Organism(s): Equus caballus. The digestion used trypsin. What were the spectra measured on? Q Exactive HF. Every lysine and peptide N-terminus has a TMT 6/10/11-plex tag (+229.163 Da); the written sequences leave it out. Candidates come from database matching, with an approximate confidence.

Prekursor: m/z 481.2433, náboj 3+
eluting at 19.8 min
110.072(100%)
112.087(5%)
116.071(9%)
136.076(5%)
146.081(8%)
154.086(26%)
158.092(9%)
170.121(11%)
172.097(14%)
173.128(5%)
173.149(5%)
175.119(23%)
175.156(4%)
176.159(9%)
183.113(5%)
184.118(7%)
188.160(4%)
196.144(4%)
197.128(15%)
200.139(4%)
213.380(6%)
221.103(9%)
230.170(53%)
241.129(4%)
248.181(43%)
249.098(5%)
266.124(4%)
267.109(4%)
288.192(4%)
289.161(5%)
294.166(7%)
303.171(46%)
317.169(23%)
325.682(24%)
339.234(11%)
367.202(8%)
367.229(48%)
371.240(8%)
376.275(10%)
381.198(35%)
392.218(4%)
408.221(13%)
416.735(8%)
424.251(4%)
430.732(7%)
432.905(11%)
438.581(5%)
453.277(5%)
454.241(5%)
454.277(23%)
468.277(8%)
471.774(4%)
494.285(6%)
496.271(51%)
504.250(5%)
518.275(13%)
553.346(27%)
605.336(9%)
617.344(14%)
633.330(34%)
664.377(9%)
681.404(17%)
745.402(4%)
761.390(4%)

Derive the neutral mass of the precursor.
1440.708 Da, the result of (m/z minus 1.00728) times 3.

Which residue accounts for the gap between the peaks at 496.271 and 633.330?
Difference 137.059, in line with histidine (H) (residue mass 137.059).

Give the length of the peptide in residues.
9 amino acid residues.

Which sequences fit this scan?
HEHQVM[Oxidation]LM[Oxidation]R (confidence 99%)

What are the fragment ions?
110.07 Imm-H | 112.09 Imm-R-NH3 | 158.09 y1-NH3 | 175.12 y1 | 184.12 b1²⁺ | 230.17 intact tag | 249.10 int(EH-H2O) | 266.12 int(HQ) | 267.11 int(EH) | 317.17 b3²⁺ | 339.23 a1 | 367.23 b1 | 371.24 y3-CH4SO | 381.20 b4²⁺ | 430.73 b5²⁺ | 468.28 a2 | 496.27 b2 | 504.25 b6²⁺ | 518.28 y4-CH4SO | 605.34 a3 | 617.34 y5-CH4SO | 633.33 b3 | 745.40 y6-CH4SO | 761.39 b4

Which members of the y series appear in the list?
y1.

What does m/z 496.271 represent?
The peak at m/z 496.271 is b2: the first 2 residues (HE), charge 1+.